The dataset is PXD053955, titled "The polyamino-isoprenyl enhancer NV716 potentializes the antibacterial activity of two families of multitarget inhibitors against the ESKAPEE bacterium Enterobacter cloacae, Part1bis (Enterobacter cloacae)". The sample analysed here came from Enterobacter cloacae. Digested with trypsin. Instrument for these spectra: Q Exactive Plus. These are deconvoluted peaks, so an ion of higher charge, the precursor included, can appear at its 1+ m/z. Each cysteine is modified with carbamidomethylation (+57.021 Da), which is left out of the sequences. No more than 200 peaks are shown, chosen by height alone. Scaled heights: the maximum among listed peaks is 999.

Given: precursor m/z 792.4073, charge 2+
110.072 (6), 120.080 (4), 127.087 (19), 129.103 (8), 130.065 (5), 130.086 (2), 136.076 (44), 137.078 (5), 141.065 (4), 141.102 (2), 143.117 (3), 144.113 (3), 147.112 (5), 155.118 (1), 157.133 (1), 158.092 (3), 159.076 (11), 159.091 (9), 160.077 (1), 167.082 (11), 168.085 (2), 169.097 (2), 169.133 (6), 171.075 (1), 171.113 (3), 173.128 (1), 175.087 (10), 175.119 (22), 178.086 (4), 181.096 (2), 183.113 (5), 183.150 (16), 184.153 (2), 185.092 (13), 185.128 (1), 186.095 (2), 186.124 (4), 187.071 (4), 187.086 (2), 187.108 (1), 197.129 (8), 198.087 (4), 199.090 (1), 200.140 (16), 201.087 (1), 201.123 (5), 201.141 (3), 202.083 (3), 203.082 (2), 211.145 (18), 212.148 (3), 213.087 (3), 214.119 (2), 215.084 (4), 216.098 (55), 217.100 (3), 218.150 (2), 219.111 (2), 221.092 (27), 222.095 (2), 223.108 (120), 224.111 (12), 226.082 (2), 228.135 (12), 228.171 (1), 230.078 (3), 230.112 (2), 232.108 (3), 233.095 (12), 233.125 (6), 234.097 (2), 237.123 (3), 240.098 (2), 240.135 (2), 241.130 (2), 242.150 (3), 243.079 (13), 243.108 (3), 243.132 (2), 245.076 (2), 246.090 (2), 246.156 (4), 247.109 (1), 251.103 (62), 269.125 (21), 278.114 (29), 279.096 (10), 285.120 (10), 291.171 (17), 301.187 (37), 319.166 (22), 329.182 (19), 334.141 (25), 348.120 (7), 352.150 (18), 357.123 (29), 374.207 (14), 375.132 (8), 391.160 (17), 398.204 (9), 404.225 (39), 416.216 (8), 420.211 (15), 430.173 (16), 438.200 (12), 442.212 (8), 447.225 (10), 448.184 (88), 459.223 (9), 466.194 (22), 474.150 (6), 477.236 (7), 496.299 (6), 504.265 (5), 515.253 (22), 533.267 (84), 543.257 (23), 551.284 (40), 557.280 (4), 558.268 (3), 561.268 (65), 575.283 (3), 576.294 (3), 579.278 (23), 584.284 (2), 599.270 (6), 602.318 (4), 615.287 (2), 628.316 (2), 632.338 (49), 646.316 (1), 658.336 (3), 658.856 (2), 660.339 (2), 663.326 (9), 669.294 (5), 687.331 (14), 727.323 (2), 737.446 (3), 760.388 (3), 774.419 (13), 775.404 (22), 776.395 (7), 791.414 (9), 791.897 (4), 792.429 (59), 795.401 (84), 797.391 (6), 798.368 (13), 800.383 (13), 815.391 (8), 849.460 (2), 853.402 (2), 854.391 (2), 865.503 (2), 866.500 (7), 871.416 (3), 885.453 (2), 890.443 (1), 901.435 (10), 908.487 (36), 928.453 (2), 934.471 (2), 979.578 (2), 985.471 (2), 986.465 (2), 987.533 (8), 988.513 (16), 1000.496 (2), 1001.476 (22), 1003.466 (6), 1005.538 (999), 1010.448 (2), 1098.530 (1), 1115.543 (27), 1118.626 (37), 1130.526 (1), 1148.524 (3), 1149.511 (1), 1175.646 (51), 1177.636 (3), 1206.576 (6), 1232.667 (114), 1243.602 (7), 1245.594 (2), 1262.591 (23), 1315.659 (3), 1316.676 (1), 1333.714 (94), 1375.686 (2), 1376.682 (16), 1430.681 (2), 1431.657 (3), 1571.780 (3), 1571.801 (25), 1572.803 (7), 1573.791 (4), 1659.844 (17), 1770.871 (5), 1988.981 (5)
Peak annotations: imm. Y 136.076; imm. Y iso1 137.078; int. TG-H2O 141.065; int. GL-CO 143.117; y1-NH3 158.092; int. TG 159.076; int. GL 171.113; y1 175.119; int. LP-CO 183.150; int. LP-CO iso1 184.153; int. TGG-H2O 198.087; int. TGG-H2O iso1 199.090; int. LP 211.145; int. LP iso1 212.148; int. TGG 216.098; int. TGG iso1 217.100; a2 223.108; a2 iso1 224.111; int. GGL 228.135; int. SAA 230.112; b2-H2O 233.095; b2-H2O iso1 234.097; y2 246.156; b2 251.103; int. TGGL 329.182; b3-H2O 334.141; b3 352.150; int. PLY 374.207; b4-H2O 391.160; y7^2 398.204; y4 404.225; a5 438.200; b5-H2O 448.184; b5 466.194; y5-H2O 515.253; y5 533.267; a6 551.284; b6-H2O 561.268; b6 579.278; int. PLYVE 602.318; y6 632.338; y7 795.401; y8 908.487; b9-H2O 934.471; y9-H2O 987.533; y9-NH3 988.513; y9 1005.538; y10 1118.626; y11 1175.646; y12 1232.667; y13 1333.714
First choice: SYTGGLPLYVESAAR
Confidence: secure
Mods: none; Chemical formula: C71H110N18O23; Bonds covered: 12 of 14; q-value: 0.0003; From protein: SEC-C domain-containing protein (HWQ14_16325, A0A7H8UI14); Residues: 410-424; Measured neutral mass: 1582.800 Da